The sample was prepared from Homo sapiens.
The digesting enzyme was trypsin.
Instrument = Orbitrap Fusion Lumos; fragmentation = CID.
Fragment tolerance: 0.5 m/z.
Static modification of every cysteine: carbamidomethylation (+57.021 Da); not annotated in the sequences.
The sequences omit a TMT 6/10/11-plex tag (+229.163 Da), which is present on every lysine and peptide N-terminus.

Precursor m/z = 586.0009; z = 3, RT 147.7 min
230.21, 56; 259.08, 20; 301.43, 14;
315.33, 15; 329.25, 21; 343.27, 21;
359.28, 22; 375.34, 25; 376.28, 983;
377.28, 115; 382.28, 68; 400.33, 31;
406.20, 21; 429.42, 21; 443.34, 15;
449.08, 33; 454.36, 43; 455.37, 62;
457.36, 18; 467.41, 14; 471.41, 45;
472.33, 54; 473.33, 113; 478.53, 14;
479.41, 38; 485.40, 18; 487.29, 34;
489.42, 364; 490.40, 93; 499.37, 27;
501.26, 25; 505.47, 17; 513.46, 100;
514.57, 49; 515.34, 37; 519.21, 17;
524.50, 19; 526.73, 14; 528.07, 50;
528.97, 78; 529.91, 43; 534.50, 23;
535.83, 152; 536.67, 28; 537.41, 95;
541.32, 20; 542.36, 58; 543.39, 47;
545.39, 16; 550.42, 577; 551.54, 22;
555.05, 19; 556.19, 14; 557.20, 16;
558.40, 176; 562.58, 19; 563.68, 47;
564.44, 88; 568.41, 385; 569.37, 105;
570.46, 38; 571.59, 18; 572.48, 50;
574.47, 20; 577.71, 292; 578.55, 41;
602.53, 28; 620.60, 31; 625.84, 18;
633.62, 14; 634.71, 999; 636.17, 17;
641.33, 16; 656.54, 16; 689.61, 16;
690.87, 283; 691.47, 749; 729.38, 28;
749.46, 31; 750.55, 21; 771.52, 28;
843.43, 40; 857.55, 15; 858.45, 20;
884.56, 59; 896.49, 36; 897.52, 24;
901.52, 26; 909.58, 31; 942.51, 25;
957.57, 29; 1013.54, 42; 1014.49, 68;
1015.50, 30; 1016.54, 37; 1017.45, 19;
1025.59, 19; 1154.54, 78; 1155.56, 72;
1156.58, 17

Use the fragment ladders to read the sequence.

The neutral mass calculated from the precursor m/z 586.0009 and charge 3+ is 1754.981 Da.

The y series is read from the C-terminus and starts from water plus a proton (19.018):
y1 376.28: +357.26 = K(+229.16)
y2 489.42: +113.14 = L/I
y3 602.53: +113.11 = L/I
Subtracting the last y ion from MH+: 1153.46 = residues left unassigned

Beginning at a proton (1.007), read the b ions from the N-terminus:
b1 343.27: +342.26 = L/I with the terminal +229.16
b(n) 749.46: +406.19 = residues left unassigned
b(n) 896.49: +147.03 = F
b(n) 1154.54: +258.05 = perhaps E + E
Remainder from the last b ion to MH+ minus water: 583.44 = residues left unassigned

Partial sequence: L(406.19 Da)F(258.05 Da)LLK. Read L as L or I.

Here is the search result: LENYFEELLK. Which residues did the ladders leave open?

406.19 = ENY (calculated 406.149)
258.05 = EE (calculated 258.085)
Total: 1754.986 Da calculated, 1754.981 Da from the precursor.

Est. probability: 99%
Annotated peaks: y1 = 376.28; y2 = 489.42; y3 = 602.53; b1 = 343.27; b4 = 749.46; b5 = 896.49; b6++ = 513.46; b7 = 1154.54; b7++ = 577.71; b8++ = 634.71; b9++ = 690.87; b3-H2O = 568.41; a3 = 558.40; y1 13C = 377.28; y2 13C = 490.40; b3-H2O 13C = 569.37; b5 13C = 897.52; b7 13C = 1155.56